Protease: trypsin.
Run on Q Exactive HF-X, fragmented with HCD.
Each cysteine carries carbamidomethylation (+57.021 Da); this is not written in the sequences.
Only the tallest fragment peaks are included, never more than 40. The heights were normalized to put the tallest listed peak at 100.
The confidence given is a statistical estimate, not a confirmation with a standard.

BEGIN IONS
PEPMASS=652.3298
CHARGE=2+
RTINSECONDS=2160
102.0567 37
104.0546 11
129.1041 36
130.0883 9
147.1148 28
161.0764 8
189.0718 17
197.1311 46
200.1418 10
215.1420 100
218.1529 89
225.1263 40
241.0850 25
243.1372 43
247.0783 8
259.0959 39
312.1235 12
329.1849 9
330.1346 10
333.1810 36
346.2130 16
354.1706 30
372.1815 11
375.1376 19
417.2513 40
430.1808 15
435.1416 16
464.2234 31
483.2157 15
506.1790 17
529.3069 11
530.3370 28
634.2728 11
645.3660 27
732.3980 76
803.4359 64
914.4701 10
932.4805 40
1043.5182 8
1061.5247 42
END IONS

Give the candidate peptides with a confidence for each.
* ELEEASDIAQAK 99%

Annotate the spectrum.
m/z 102.0567: a1
m/z 129.1041: y1-H2O
m/z 130.0883: y1-NH3
m/z 147.1148: y1
m/z 200.1418: y2-H2O
m/z 215.1420: a2
m/z 218.1529: y2
m/z 225.1263: b2-H2O
m/z 241.0850: internal EE-H2O
m/z 243.1372: b2
m/z 259.0959: internal EE
m/z 312.1235: internal EEA-H2O
m/z 329.1849: y3-NH3
m/z 330.1346: internal EEA
m/z 346.2130: y3
m/z 354.1706: b3-H2O
m/z 372.1815: b3
m/z 417.2513: y4
m/z 483.2157: b4-H2O
m/z 530.3370: y5
m/z 645.3660: y6
m/z 732.3980: y7
m/z 803.4359: y8
m/z 914.4701: y9-H2O
m/z 932.4805: y9
m/z 1043.5182: y10-H2O
m/z 1061.5247: y10

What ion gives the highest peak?
m/z 215.1420, ion a2, the first 2 residues (EL), charge 1+, minus CO.

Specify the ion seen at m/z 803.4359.
The ion observed at m/z 803.4359 is y8. It represents the last 8 residues (ASDIAQAK), charge 1+.

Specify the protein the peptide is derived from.
ABC transporter ATP-binding protein (CKN69_11300, A0A2R8A107, Carnobacterium divergens), residues 439 to 450; number of other genes with the same peptide: 2.

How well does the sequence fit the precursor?
Calculation gives m/z 652.3224, hence an error of +11.3 ppm.